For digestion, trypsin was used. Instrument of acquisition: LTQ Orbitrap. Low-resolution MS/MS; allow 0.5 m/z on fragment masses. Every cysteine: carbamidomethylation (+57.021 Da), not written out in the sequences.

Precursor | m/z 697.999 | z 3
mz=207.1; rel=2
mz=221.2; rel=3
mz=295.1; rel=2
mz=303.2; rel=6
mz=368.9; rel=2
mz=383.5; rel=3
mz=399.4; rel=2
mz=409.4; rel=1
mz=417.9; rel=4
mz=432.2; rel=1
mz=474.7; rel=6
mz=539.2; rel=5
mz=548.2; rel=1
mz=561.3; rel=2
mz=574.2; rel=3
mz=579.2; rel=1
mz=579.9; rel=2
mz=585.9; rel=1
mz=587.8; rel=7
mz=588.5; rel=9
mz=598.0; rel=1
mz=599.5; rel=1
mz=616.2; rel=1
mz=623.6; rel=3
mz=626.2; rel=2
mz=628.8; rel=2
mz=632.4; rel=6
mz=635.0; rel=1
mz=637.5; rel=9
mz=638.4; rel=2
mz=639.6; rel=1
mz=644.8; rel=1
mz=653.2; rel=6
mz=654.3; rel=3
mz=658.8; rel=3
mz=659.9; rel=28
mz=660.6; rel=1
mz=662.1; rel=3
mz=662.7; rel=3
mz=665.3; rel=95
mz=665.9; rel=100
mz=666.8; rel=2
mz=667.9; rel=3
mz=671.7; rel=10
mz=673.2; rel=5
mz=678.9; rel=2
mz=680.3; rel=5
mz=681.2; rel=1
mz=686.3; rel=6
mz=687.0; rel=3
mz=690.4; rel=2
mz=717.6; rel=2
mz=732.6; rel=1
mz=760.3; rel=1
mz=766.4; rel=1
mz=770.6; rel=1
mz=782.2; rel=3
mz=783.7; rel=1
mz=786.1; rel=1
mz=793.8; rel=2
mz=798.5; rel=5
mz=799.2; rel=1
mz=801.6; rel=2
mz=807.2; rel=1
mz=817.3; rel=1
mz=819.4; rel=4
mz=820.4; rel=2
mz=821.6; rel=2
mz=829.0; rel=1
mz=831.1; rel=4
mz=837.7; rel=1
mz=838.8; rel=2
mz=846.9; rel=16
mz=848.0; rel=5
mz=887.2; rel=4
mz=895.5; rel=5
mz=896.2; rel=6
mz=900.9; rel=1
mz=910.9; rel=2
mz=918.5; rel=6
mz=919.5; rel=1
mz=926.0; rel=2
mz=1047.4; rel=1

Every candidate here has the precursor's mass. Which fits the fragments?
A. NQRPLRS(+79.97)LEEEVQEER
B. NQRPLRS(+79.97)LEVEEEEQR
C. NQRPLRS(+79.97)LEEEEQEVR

Select B (NQRPLRS(+79.97)LEVEEEEQR).

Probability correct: 99%
Matched peaks:
y2: 303.2
b3: 399.4
b7-H3PO4^2: 417.9
b9-H3PO4^2: 539.2
b9^2: 587.8
b10^2: 637.5
b11-H3PO4^2: 653.2
precursor-H3PO4^3: 665.3
b13-H3PO4^2: 782.2
y13-H3PO4^2: 798.5
y6: 819.4
y6 13C: 820.4
b13^2: 831.1
b14^2: 895.5
y7: 918.5
y7 13C: 919.5